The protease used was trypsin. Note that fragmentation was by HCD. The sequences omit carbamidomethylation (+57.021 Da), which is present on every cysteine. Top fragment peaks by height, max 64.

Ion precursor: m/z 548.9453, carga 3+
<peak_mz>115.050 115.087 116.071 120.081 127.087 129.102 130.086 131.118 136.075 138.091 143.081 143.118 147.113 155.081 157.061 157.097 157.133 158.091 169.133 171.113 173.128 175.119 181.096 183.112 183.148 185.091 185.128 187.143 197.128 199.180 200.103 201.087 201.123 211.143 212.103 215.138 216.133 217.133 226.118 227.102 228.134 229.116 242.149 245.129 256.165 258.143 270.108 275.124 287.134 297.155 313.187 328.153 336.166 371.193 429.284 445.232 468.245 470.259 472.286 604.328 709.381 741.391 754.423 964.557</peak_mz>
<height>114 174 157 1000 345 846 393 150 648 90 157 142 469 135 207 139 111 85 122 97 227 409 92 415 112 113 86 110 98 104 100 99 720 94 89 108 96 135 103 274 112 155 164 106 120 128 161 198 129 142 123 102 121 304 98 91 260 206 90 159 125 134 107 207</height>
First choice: EVLQAAEYHAESGLK
ID confidence: highly likely
Modifications: none | Molecular formula: C72H113N19O25 | Theoretical neutral mass: 1643.8155 Da | Precursor mass error: -0.9 ppm | Share of listed intensity explained: 34% | Bonds covered: 6 of 14 | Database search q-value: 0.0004
Ions assigned: 129.102 y1-H2O+, 201.123 a2+, 136.075 Imm-Y, 147.113 y1+, 130.086 y1-NH3+, 371.193 y7++, 470.259 b4+, 604.328 y6+, 229.116 b2+, 741.391 b7+, 258.143 y5-H2O++, 313.187 LQA internal